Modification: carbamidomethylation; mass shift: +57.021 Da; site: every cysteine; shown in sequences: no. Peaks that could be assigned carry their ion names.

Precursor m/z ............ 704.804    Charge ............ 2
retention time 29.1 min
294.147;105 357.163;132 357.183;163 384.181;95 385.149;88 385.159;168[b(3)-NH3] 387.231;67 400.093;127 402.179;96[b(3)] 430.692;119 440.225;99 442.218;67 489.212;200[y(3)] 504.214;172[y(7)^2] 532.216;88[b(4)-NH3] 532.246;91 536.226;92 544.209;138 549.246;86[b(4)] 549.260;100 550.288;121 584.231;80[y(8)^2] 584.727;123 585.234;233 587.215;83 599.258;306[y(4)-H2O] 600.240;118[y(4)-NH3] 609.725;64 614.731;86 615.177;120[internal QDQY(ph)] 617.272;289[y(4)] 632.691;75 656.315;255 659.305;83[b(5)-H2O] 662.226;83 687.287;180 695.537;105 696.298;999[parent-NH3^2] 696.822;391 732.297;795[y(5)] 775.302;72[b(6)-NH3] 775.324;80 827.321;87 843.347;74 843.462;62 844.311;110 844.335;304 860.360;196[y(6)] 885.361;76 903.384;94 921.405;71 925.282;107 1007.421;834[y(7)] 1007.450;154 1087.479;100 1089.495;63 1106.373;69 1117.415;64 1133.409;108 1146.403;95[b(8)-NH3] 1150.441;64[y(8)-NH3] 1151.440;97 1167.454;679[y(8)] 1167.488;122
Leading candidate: QLCFQDQY(ph)VK
Posterior probability: 0.99
Matched intensity: 52%
Source protein: Gem-associated protein 5 (GEMIN5, Q8TEQ6)
Protein's organism: Homo sapiens
Neutral mass: 1407.593 Da
Stretches of unproven order: Q1-L2, Y8-K10

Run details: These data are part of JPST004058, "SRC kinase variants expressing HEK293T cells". In terms of species, the sample is from Homo sapiens. Sample conditions: strain: HEK293T; material: cell lysate; extract: TiO2 phosphopeptide enrichment. The enzyme used for digestion was trypsin.